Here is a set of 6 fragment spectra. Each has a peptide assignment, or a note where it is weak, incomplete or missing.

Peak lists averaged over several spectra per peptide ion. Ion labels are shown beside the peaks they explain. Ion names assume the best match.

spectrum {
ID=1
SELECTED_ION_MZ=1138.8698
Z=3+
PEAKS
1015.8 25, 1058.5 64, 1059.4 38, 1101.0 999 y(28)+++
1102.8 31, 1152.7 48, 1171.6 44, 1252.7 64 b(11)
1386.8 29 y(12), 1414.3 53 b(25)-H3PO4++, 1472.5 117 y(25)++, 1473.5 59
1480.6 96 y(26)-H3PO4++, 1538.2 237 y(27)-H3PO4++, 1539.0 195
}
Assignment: NKDNPNILEITEEQIYNSELGIS(ph)DDNKTK (less likely); alternatively NKDNPNILEITEEQIYNS(ph)ELGISDDNKTK (less likely); alternatively NKDNPNILEITEEQIYNSELGISDDNKT(ph)K (less likely); alternatively NKDNPNILEIT(ph)EEQIYNSELGISDDNKTK (less likely)

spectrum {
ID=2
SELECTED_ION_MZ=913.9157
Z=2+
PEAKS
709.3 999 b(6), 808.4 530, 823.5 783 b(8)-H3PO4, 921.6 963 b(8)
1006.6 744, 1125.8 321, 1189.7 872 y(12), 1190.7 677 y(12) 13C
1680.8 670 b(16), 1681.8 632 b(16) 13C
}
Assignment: (ac)-S(ph)EEAVALVVDNGSGMVK (highly likely)

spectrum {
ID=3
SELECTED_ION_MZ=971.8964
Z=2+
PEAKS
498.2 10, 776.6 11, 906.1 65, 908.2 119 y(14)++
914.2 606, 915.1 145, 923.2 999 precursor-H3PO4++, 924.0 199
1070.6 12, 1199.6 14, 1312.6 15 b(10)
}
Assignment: KYSYENFHENSS(ph)TEK (less likely); alternatively KYSYENFHENS(ph)STEK (less likely); alternatively KYSYENFHENSST(ph)EK (less likely)

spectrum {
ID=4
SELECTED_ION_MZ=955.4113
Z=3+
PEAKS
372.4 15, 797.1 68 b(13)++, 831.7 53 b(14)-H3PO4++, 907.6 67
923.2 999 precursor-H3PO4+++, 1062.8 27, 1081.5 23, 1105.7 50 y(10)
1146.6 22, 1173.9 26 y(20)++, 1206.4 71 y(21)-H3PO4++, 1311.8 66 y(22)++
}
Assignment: NKLYNNEHVDSYDS(ph)GVDC(cam)VSVQNK (less likely); alternatively NKLYNNEHVDSYDSGVDC(cam)VS(ph)VQNK (less likely); alternatively NKLYNNEHVDS(ph)YDSGVDC(cam)VSVQNK (less likely); alternatively NKLYNNEHVDSY(ph)DSGVDC(cam)VSVQNK (less likely)

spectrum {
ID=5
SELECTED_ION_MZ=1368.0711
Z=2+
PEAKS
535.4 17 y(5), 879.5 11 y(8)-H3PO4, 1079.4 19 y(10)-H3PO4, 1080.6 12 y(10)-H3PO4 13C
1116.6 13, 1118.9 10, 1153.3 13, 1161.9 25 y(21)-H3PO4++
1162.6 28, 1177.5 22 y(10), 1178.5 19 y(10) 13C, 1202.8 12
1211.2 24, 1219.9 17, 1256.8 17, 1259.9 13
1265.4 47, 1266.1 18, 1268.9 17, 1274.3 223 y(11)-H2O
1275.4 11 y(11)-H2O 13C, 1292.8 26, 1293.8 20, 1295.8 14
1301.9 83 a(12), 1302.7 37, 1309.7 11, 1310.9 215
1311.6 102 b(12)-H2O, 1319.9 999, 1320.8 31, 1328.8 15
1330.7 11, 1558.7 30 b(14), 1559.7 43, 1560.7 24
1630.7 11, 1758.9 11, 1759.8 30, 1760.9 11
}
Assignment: SIDALTENENNKNDAEC(cam)S(ph)DSTTVK (about even); alternatively SIDALTENENNKNDAEC(cam)SDS(ph)TTVK (less likely); alternatively SIDALTENENNKNDAEC(cam)SDST(ph)TVK (less likely); alternatively SIDALTENENNKNDAEC(cam)SDSTT(ph)VK (less likely)

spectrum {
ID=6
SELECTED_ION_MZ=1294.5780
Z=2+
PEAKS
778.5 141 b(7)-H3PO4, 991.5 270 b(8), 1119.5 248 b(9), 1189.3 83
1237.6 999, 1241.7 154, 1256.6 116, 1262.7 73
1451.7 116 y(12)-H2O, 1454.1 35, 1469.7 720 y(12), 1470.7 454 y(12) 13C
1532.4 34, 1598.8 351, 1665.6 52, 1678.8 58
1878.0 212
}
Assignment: DLVMHS(ph)IDKPENVEQNFSSYR (about even)

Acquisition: Origin (species): Plasmodium falciparum. The data were collected using CID fragmentation. Fragment tolerance: 0.5 m/z.